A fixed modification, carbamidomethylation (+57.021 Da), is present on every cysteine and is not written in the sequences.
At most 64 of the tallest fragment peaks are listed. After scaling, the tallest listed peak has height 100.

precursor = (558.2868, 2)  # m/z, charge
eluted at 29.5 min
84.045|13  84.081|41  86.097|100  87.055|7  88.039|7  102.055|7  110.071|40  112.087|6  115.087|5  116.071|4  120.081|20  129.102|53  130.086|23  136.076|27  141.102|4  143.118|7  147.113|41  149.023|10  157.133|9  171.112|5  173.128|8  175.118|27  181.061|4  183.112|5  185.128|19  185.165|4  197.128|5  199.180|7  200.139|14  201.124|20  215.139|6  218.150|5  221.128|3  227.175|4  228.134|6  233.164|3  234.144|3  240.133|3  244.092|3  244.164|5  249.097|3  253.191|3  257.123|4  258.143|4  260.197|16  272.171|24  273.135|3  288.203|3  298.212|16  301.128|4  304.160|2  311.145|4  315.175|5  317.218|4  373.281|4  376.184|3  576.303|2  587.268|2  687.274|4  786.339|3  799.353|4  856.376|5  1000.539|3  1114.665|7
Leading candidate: TAYRFCGLK
Estimated confidence: 0.90
Modified residues: only the fixed ones
Monoisotopic mass: 1114.5593 Da
Mass error: -0.3 ppm
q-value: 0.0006
Fragment annotation:
mz,ion
84.081,imm K-NH3
86.097,imm L/I
112.087,imm R-NH3
120.081,imm F
129.102,y1-H2O
130.086,y1-NH3
136.076,imm Y
147.113,y1
260.197,y2
317.218,y3
799.353,b6
856.376,b7

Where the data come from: The specimen is from Schistosoma mansoni. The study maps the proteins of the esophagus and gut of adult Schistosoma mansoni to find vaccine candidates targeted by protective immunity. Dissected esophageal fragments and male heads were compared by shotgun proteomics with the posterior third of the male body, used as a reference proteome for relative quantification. Recorded for this sample: material: male head; time: adult, 45 days after mouse infection; sex: male. The proteins were cleaved with trypsin.